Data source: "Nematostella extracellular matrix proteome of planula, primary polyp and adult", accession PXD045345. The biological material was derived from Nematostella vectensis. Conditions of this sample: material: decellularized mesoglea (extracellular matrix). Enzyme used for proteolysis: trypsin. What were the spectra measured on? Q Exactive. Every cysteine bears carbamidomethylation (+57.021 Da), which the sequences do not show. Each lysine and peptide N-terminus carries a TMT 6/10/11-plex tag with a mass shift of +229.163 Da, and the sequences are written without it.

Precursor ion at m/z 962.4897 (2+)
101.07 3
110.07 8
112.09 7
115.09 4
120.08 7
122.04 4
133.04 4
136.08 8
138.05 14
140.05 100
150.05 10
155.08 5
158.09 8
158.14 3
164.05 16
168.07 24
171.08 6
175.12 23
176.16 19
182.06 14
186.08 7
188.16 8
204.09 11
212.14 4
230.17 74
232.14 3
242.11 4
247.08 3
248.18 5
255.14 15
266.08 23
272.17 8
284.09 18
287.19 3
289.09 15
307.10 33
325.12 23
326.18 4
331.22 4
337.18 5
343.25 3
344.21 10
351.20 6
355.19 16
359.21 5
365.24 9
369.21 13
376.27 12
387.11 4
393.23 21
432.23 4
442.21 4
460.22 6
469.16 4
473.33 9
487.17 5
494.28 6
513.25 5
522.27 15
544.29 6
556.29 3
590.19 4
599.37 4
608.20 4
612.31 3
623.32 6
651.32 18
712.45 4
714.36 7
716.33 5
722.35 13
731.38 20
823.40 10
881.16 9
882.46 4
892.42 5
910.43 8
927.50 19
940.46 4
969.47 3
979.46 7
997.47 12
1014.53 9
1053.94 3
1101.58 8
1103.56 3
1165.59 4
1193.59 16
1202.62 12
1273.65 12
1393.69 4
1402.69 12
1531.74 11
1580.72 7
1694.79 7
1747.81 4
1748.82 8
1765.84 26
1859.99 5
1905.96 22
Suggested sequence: YQ[Deamidated]EATSSPVPGSFAPR, 99%
Modifications: deamidation on Q2 | Species: Nematostella vectensis | Observed mass: 1922.965 Da | Order not fixed by the main ion series: P8-V9, P10-A14
Ions assigned:
  112.09 imm(R-NH3)
  120.08 imm(F)
  136.08 imm(Y)
  158.09 y1-NH3
  175.12 y1
  230.17 intact tag
  242.11 internal PGS
  255.14 y2-NH3
  272.17 y2
  326.18 y3-NH3
  351.20 internal PVPG
  365.24 a1
  393.23 b1
  460.22 internal PGSFA
  494.28 a2
  522.27 b2
  623.32 a3
  651.32 b3
  714.36 y7-NH3
  722.35 b4
  731.38 y7
  823.40 b5
  892.42 b6-H2O
  910.43 b6
  927.50 y9
  969.47 a7
  979.46 b7-H2O
  997.47 b7
  1014.53 y10
  1101.58 y11
  1165.59 a9
  1193.59 b9
  1202.62 y12
  1273.65 y13
  1402.69 y14
  1531.74 y15